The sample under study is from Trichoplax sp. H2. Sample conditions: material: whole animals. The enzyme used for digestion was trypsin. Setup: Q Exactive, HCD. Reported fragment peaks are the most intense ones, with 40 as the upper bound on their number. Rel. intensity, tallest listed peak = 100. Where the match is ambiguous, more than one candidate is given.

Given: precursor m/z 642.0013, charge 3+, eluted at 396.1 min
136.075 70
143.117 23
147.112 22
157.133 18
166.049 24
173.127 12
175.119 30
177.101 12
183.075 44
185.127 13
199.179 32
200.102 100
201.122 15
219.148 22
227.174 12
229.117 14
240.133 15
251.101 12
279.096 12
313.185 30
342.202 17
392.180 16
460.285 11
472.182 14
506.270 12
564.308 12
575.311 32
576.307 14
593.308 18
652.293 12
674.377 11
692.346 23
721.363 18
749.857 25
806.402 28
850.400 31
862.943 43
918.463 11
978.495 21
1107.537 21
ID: AQLIDYLEKEQSSMIR - 0.99
Mods: none
Calculated mass: 1922.9772 Da
Mass error: +2.5 ppm
Share of listed intensity explained: 71%
Cleavages seen: 11 of 15
Order not shown by the fragments: A1-Q2, Y6-L7, S13-I15
Peak annotations: 175.119: y1, 506.270: y4, 593.308: y5, 721.363: y6, 850.400: y7, 978.495: y8, 1107.537: y9, 692.346: y11++, 749.857: y12++, 806.402: y13++, 862.943: y14++, 200.102: b2, 313.185: b3, 918.463: y15-NH3++, 183.075: b2-NH3, 199.179: internal LI-CO, 201.122: internal ID-CO, 227.174: internal LI, 229.117: internal ID, 251.101: internal DY-CO, 279.096: internal DY, 342.202: internal LID, 392.180: internal IDY, 136.075: immonium Y